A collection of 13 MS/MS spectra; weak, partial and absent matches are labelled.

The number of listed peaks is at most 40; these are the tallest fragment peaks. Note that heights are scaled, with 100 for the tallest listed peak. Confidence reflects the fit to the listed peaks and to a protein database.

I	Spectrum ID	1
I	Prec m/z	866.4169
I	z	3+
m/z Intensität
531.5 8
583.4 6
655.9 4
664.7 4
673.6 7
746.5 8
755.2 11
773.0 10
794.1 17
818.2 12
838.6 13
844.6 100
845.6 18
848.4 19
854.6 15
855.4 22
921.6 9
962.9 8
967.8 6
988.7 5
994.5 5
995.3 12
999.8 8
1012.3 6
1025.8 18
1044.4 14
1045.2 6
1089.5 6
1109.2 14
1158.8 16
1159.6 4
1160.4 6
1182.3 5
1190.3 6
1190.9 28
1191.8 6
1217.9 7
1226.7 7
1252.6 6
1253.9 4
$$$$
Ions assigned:
| m/z | ion |
|---|---|
| 755.2 | b13++ |
| 531.5 | y4 |
| 673.6 | b12++ |
| 1252.6 | y10 |
| 1089.5 | y9 |
| 988.7 | y8 |
Suggested sequence: QGPGPSRDYSHYYTTIQDLRDK (90%)
PTMs: none
Elemental formula: C113H169N33O38
Error: -0.7 ppm
Backbone bonds with an ion: 4 of 21
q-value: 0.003
Organism: Homo sapiens
Residues the ladder does not order: Q1-Y12, T15-D18, L19-K22

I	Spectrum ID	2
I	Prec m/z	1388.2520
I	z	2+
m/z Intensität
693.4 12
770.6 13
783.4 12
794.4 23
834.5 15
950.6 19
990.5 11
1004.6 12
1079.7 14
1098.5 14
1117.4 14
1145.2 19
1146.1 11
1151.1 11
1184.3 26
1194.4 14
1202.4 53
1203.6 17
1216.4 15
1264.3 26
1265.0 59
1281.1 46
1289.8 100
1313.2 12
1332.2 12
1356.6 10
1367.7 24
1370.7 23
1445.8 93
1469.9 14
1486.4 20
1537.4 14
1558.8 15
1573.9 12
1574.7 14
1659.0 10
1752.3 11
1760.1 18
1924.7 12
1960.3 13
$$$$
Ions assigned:
| m/z | ion |
|---|---|
| 1289.8 | y13 |
| 1445.8 | y15 |
| 1202.4 | y12 |
| 1281.1 | y25++ |
| 1370.7 | y14-H2O or b13-NH3 |
| 1203.6 | y12 isotope |
| 1558.8 | y16 |
| 834.5 | y8 |
| 1574.7 | b15 isotope |
| 1098.5 | b10-H2O |
| 1573.9 | b15 |
Suggested sequence: LTPNISEFLTTIGVSGPLTASM[Oxidation]IAVAR (90%)
PTMs: oxidation on M22
Elemental formula: C123H207N31O39S
Error: +0.2 ppm
Backbone bonds with an ion: 6 of 26
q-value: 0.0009
Organism: Homo sapiens
Residues the ladder does not order: L1-T2, P3-T11, G13-V14, G16-T19, A20-R27

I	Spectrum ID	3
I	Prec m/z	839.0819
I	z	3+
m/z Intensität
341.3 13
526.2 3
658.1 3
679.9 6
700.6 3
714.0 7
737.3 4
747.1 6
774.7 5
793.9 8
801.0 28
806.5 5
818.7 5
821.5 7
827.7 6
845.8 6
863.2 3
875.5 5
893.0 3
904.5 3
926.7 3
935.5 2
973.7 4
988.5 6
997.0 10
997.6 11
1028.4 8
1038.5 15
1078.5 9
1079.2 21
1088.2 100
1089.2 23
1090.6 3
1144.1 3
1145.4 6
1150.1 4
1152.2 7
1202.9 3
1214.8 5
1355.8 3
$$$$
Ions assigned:
| m/z | ion |
|---|---|
| 1088.2 | b18++ |
| 801.0 | y20+++ |
| 1038.5 | b17++ |
| 341.3 | y3 |
| 997.0 | y17++ |
| 1078.5 | y18++ |
| 793.9 | y14++ |
| 1152.2 | y19++ |
| 679.9 | y12++ |
| 806.5 | b13++ |
| 875.5 | y15++ |
| 737.3 | y13++ |
| 863.2 | b14++ |
| 904.5 | y8 |
| 1202.9 | y11 |
Suggested sequence: DPM[Oxidation]YNEYLDRIGQLFFGVPPK (99%)
PTMs: oxidation on M3
Elemental formula: C117H171N27O33S
Error: -0.6 ppm
Backbone bonds with an ion: 13 of 20
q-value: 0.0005
Organism: Homo sapiens
Residues the ladder does not order: N5-E6, I11-Q13, F15-G17, P19-K21

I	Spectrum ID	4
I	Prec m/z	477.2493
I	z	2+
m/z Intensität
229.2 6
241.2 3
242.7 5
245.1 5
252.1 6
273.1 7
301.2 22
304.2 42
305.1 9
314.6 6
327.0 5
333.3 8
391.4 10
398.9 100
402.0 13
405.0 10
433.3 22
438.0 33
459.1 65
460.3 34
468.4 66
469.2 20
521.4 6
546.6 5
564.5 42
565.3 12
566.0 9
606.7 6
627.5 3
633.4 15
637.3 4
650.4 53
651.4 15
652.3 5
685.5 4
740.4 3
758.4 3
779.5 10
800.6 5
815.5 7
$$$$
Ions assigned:
| m/z | ion |
|---|---|
| 468.4 | parent-H2O++ |
| 650.4 | b5 |
| 304.2 | y2 |
| 433.3 | y3 |
| 633.4 | b5-NH3 |
| 651.4 | b5 isotope |
| 779.5 | b6 |
| 252.1 | b2 |
| 521.4 | b4 |
Suggested sequence: HNRLEER (70%)

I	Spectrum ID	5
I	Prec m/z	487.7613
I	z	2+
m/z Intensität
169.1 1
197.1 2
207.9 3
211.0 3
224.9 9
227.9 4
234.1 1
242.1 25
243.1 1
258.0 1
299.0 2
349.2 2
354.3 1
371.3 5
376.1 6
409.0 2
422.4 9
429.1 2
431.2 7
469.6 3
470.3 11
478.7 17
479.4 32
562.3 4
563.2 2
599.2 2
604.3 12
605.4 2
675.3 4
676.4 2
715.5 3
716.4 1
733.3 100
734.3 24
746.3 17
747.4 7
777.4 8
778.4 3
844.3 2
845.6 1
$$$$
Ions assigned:
| m/z | ion |
|---|---|
| 733.3 | y7 |
| 242.1 | b2 |
| 734.3 | y7 isotope |
| 478.7 | parent-H2O++ |
| 604.3 | y6 |
| 422.4 | y8-H2O++ |
| 224.9 | b2-NH3 |
| 431.2 | y8++ |
| 376.1 | y4 |
| 605.4 | y6 isotope |
| 599.2 | b5 |
| 234.1 | y2 |
Suggested sequence: LQELDAASK (85%)
PTMs: none
Elemental formula: C41H71N11O16
Error: +0.0 ppm
Backbone bonds with an ion: 5 of 8
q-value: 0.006
Organism: Homo sapiens
Residues the ladder does not order: L4-D5, S8-K9

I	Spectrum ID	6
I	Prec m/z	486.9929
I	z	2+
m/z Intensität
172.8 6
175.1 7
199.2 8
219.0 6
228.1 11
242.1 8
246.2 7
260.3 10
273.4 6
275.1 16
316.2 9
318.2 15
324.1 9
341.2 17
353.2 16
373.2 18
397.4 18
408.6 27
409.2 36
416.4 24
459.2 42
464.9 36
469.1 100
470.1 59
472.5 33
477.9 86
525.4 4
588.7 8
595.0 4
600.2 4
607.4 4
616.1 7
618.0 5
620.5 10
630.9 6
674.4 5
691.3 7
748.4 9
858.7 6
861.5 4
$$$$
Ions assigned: no assignments
Suggested sequence: no confident match

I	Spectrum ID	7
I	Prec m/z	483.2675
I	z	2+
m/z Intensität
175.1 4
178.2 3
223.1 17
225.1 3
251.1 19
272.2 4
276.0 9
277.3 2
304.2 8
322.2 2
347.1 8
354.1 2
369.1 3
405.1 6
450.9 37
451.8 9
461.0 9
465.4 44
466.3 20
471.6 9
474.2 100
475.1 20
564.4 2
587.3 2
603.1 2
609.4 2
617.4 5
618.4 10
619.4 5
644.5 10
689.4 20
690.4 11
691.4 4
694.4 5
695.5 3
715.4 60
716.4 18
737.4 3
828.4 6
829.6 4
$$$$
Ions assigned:
| m/z | ion |
|---|---|
| 474.2 | y4 |
| 715.4 | y7 |
| 475.1 | y4 isotope |
| 251.1 | b2 |
| 716.4 | y7 isotope |
| 223.1 | a2 |
| 644.5 | y6 |
| 304.2 | b3-H2O |
| 828.4 | y8 |
| 175.1 | y1 |
| 829.6 | y8 isotope |
| 587.3 | y5 |
| 322.2 | b3 |
Suggested sequence: HIAGLNANR (95%)
PTMs: none
Elemental formula: C40H68N16O12
Error: +0.2 ppm
Backbone bonds with an ion: 6 of 8
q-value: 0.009
Organism: Homo sapiens
Residues the ladder does not order: N6-N8

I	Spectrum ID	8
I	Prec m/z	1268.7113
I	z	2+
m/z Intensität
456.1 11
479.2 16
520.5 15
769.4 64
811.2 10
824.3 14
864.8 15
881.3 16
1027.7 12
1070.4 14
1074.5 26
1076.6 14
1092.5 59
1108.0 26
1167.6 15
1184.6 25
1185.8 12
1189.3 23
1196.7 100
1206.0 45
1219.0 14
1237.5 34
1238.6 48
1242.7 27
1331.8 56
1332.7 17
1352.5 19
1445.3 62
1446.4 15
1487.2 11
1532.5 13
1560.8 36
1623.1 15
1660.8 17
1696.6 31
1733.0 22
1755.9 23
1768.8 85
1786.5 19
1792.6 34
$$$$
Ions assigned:
| m/z | ion |
|---|---|
| 769.4 | y7 |
| 1092.5 | b10 |
| 1331.8 | y12 |
| 1206.0 | b11 |
| 1696.6 | b15 |
| 1074.5 | b10-H2O |
| 1184.6 | y11 |
| 1332.7 | y12 isotope |
| 1167.6 | y11-NH3 |
| 1185.8 | y11 isotope |
Suggested sequence: TPNVVQLLQVLFDTQAPLNAINK (60%)

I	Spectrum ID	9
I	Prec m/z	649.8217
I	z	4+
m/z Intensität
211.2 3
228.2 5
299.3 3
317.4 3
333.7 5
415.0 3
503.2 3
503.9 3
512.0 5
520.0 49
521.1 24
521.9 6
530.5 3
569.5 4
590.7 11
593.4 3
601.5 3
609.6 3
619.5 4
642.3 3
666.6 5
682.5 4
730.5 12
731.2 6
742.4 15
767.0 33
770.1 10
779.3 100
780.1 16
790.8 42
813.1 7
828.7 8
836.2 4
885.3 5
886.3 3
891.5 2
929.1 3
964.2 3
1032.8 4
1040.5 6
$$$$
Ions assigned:
| m/z | ion |
|---|---|
| 779.3 | y15++ |
| 520.0 | y15+++ |
| 790.8 | y23+++ |
| 767.0 | y22+++ |
| 730.5 | y14++ |
| 590.7 | y17+++ |
| 770.1 | y15-H2O++ |
| 828.7 | b8 |
| 666.6 | y5 |
| 885.3 | y17++ |
| 228.2 | b2 |
| 569.5 | y4 |
| 1032.8 | y20++ |
| 299.3 | b3 |
| 415.0 | b8++ |
| 964.2 | y19++ |
Suggested sequence: NLAPHHASPDPPAPPASASDPHREK (90%)
PTMs: none
Elemental formula: C112H170N36O36
Error: -0.1 ppm
Backbone bonds with an ion: 9 of 24
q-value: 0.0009
Organism: Homo sapiens
Residues the ladder does not order: N1-L2, P4-H5, A7-S8, P9-D10, P12-D20, H22-K25

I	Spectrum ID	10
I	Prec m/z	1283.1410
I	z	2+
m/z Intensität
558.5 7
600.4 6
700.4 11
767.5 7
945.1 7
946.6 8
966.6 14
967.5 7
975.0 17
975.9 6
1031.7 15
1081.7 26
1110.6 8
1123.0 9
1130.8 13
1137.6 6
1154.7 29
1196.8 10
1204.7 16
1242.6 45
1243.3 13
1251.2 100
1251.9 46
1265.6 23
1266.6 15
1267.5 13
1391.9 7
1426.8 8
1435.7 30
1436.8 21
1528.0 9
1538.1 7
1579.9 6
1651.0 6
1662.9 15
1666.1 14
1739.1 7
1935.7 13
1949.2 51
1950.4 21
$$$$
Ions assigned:
| m/z | ion |
|---|---|
| 1949.2 | y18 |
| 1435.7 | y13 |
| 1154.7 | y21++ |
| 1081.7 | y9 |
| 1436.8 | y13 isotope |
| 1950.4 | y18 isotope |
| 975.0 | y18++ |
| 1031.7 | y19++ |
| 1130.8 | b11 |
| 1196.8 | y10 |
| 600.4 | b6-NH3 |
| 1579.9 | b16-H2O |
| 1651.0 | y15 |
Suggested sequence: ASVM[Oxidation]VLPNSNTPAADLEVQQATHR (90%)
PTMs: oxidation on M4
Elemental formula: C107H177N33O38S
Error: +0.8 ppm
Backbone bonds with an ion: 7 of 23
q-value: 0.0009
Organism: Homo sapiens
Residues the ladder does not order: A1-V3, M4-V5, P7-S9, N10-T11, P12-A14, L16-R24

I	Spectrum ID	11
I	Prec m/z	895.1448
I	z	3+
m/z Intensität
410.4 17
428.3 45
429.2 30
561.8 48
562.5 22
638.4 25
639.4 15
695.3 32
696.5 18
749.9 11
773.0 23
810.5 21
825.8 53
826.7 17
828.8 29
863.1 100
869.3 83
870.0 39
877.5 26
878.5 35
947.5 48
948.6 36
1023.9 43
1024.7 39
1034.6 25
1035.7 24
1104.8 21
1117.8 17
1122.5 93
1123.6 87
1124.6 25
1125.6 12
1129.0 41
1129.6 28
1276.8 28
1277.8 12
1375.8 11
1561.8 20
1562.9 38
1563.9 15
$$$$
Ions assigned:
| m/z | ion |
|---|---|
| 1122.5 | y11 |
| 869.3 | y17++ |
| 825.8 | y16++ |
| 561.8 | y11++ |
| 947.5 | b11 |
| 428.3 | y4 |
| 1023.9 | y20++ |
| 1129.0 | y22++ or b24++ |
| 948.6 | b11 isotope |
| 638.4 | b8 |
| 1034.6 | b12 |
| 1561.8 | b17 |
| 1375.8 | b15 |
Suggested sequence: GGGAGQPLPLVSPPFSVPVQNGAQPPSK (60%)

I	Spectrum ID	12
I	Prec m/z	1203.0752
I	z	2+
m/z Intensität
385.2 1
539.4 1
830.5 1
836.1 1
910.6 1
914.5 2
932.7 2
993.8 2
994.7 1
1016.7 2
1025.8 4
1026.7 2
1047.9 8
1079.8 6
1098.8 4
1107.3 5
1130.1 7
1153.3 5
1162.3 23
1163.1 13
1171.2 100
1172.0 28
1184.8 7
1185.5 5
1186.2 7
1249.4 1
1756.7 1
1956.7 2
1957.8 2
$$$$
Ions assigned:
| m/z | ion |
|---|---|
| 1162.3 | y10 |
| 1130.1 | b20++ |
| 1025.8 | y18++ |
| 1016.7 | y18-H2O++ |
| 914.5 | b8 |
Suggested sequence: LLEGEESRLESGM[Oxidation]QNMSIHTK (80%) or LLEGEESRLESGMQNM[Oxidation]SIHTK (20%)
Positional isomers that this scan does not fully resolve.
Organism: Homo sapiens

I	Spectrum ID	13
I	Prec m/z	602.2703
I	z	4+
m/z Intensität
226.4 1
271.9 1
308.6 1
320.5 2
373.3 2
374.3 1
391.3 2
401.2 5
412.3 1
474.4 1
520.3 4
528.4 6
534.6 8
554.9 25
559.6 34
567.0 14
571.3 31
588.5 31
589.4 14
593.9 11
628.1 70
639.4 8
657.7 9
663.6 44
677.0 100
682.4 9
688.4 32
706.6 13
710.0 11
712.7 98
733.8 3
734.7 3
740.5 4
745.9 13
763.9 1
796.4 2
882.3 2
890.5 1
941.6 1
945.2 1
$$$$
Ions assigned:
| m/z | ion |
|---|---|
| 628.1 | b10++ |
| 559.6 | y4 |
| 688.4 | y5 |
| 528.4 | y13+++ |
| 401.2 | y6++ |
Suggested sequence: C[Carbamidomethyl]DIC[Carbamidomethyl]QM[Oxidation]PFSVYSTLEKHM[Oxidation]K (90%)
PTMs: carbamidomethylation on C1, carbamidomethylation on C4, oxidation on M6 and oxidation on M18
Elemental formula: C102H160N26O33S4
Error: -0.1 ppm
Backbone bonds with an ion: 5 of 18
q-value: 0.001
Organism: Homo sapiens
Residues the ladder does not order: C1-M6, P7-V10, Y11-T13, K16-K19

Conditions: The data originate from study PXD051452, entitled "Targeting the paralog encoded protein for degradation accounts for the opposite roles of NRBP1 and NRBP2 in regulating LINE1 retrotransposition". The material is from Homo sapiens. The study asks how the paralogous pseudokinases NRBP1 and NRBP2 regulate LINE1 retrotransposition. Endogenous NRBP1/2 was immunoprecipitated from MCF-7 cells with an antibody recognising both proteins and compared with a normal rabbit IgG control, in three replicates, to define the interactome. Enzyme: trypsin. Fragment masses are of low resolution, good to about 0.5 m/z.